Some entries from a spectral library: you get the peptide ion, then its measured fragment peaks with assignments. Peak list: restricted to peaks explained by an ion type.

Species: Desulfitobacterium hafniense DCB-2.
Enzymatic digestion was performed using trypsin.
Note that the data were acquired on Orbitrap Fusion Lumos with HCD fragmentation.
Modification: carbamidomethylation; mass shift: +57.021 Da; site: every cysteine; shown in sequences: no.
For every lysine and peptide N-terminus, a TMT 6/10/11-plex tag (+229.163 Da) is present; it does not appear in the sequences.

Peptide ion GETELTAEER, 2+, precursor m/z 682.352
```text
158.093:0.18 y1-NH3
175.120:0.75 y1
230.171:0.31 intact tag
231.098:0.09 ET internal
287.136:0.14 y2-NH3
287.193:0.11 b1
304.163:0.77 y2
388.241:0.15 a2
416.236:0.26 b2
489.290:0.09 a3
504.243:0.10 y4
517.285:0.20 b3
605.291:0.10 y5
618.333:0.24 a4
646.328:1.00 b4
673.346:0.12 parent-H2O++
718.376:0.25 y6
731.417:0.15 a5
759.412:0.51 b5
832.465:0.09 a6
842.450:0.25 b6-H2O
847.419:0.09 y7
860.460:0.42 b6
913.487:0.13 b7-H2O
931.497:0.25 b7
948.466:0.25 y8
1060.540:0.34 b8
```
Confidence: 99%